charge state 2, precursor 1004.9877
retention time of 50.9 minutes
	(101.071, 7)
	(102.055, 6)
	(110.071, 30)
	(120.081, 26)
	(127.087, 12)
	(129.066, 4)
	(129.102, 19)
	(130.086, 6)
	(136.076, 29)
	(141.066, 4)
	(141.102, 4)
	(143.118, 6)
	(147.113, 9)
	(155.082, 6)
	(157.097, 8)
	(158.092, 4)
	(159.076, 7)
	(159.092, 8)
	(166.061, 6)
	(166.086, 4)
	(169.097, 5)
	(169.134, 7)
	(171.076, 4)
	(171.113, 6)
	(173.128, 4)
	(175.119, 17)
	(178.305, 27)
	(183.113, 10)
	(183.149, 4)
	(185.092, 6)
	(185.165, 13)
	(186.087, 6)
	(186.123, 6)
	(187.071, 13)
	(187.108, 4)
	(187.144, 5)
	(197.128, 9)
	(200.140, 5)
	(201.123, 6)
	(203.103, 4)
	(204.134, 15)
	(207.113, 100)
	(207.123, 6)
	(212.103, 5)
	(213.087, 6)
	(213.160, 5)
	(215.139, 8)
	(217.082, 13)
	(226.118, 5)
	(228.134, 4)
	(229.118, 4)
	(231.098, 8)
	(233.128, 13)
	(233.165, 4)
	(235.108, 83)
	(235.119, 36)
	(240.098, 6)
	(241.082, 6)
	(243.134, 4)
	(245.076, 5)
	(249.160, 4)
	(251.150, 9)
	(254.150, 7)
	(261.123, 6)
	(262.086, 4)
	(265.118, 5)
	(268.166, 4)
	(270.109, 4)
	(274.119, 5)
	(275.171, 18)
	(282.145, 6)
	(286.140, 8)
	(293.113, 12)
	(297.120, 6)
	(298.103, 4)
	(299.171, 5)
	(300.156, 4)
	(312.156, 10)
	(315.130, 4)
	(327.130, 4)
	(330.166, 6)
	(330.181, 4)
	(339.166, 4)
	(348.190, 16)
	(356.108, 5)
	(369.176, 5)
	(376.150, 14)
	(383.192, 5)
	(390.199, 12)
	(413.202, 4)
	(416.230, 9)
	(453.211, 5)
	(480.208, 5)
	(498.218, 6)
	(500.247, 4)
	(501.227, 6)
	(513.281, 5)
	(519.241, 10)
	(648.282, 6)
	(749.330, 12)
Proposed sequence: SFLVGEQGLDTLTEEDAGK, probability 0.99
Chemical formula: C86H137N21O34
Calculated monoisotopic mass: 2007.9637 Da
Mass error: -1.4 ppm
Matched intensity: 41%
Bonds covered: 9 of 18
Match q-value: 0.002
Termini: one end was not made by the enzyme
Order not shown by the fragments: S1-F2, V4-L12
Fragment annotation: y1 +K 147.113; y2 +G 204.134; y3 +A 275.171; y4 +D 390.199; y5 +E 519.241; y6 +E 648.282; y7 +T 749.330; b2 +SF 235.108; b3 +L 348.190; y1-H2O 129.102; y1-NH3 130.086; y2-H2O 186.123; y2-NH3 187.108; y5-H2O 501.227; b3-H2O 330.181; a2 207.113; VGE internal 286.140; GEQ-H2O internal 297.120; QGL internal 299.171; LDT-H2O internal 312.156; GEQ internal 315.130; LDT internal 330.166; Q immonium 101.071; E immonium 102.055; F immonium 120.081

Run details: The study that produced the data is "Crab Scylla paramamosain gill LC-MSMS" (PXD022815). The origin of the sample is Scylla paramamosain. The proteins had been digested by trypsin. Instrument: Orbitrap Fusion Lumos; fragmentation: HCD.